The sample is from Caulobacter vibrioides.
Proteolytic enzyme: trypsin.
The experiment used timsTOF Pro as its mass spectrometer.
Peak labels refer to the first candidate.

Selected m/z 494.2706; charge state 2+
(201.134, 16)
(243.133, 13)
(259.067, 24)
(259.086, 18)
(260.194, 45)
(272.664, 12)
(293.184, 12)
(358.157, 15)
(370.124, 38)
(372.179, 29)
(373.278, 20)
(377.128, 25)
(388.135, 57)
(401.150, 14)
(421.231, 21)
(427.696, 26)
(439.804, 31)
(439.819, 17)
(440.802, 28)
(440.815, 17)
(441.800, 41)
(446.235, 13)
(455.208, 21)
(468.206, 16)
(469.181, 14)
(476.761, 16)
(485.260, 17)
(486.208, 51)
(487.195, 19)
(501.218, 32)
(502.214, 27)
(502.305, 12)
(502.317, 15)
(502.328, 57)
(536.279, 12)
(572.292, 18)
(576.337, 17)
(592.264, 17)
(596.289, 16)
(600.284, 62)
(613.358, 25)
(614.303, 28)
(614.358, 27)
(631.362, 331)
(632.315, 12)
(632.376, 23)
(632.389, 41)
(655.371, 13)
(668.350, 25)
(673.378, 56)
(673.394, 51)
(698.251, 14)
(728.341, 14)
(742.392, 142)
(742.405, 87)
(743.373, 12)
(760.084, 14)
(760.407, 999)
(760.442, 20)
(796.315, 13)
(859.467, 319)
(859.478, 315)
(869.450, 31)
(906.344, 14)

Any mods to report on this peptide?
Negative.

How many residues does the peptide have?
Length: 9 residues.

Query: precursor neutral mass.
In daltons, 986.527, from (m/z − 1.00728) × 2.

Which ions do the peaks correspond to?
int(EI)	243.13
y2	260.19
int(VEE)	358.16
int(EEE-H2O)	370.12
y3	373.28
int(EEE)	388.14
y7-H2O^2+	421.23
b5-H2O	468.21
precursor-H2O^2+	485.26
b5	486.21
int(EEEI)	501.22
y4	502.33
y5-H2O	613.36
y5	631.36
b7	728.34
y6-H2O	742.39
y6-NH3	743.37
y6	760.41
y7	859.48

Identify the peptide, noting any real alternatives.
1) GAVEEEILK | 99%

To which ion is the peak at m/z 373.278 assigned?
Identity of m/z 373.278: y3 - the last 3 residues (ILK), charge 1+.

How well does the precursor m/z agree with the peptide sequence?
Calculated m/z: 494.2715; error: -1.8 ppm.

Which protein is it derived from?
Alanine dehydrogenase (ald, A0A290MZD8), residues 223 to 231 (shared; other genes: 1).

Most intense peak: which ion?
m/z 760.407 is due to y6, that is, the last 6 residues (EEEILK), charge 1+.